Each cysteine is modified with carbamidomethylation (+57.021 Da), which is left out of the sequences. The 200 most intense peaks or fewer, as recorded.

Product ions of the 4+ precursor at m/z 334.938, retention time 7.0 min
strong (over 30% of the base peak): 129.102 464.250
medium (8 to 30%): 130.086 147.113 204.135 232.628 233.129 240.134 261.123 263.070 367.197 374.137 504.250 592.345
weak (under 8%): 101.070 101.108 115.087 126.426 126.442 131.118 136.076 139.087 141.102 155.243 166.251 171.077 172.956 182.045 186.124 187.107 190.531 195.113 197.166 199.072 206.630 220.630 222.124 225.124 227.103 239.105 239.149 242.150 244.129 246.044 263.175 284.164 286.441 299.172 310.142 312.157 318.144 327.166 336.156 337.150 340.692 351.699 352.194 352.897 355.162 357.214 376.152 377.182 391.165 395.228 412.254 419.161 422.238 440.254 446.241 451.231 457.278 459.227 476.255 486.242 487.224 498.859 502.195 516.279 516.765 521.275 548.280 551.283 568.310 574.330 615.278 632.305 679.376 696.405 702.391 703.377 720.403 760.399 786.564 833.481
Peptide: IKDM[+15.9949]LQKPYGK 0.99
Mods: oxidation on M4
Formula: C60H101N15O17S
Monoisotopic mass: 1335.7221 Da
Intensity explained: 63%
Bonds covered: 9 of 10
Measured neutral mass: 1335.723 Da
Residues whose order the peaks leave open: I1-K2
Assignments:
101.070  immonium Q
101.108  immonium K
129.102  y_1-H2O
130.086  y_1-NH3
136.076  immonium Y
147.113  y_1
186.124  y_2-H2O
187.107  y_2-NH3
204.135  y_2
232.628  y_4++
318.144  int PYG
352.194  y_6-NH3++
357.214  b_3
367.197  y_3
376.152  int DM[+15.9949]L
391.165  int KDM[+15.9949]
446.241  y_4-H2O
464.250  y_4
476.255  a_4
486.242  b_4-H2O
487.224  b_4-NH3
504.250  b_4
516.279  y_9-CH4SO++
548.280  y_9++
592.345  y_5
703.377  y_6-NH3
720.403  y_6
833.481  y_7

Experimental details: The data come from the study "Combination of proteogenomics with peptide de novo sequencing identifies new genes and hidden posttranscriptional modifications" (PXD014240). Derived from Sordaria macrospora. Recorded for this sample: strain: R19027 (wild type); genotype: wild type; genome: PRJNA391581; material: mycelium; time: 7 days; medium: BMM liquid medium; method: trypsin digestion, pH 8. Proteolytic enzyme: trypsin.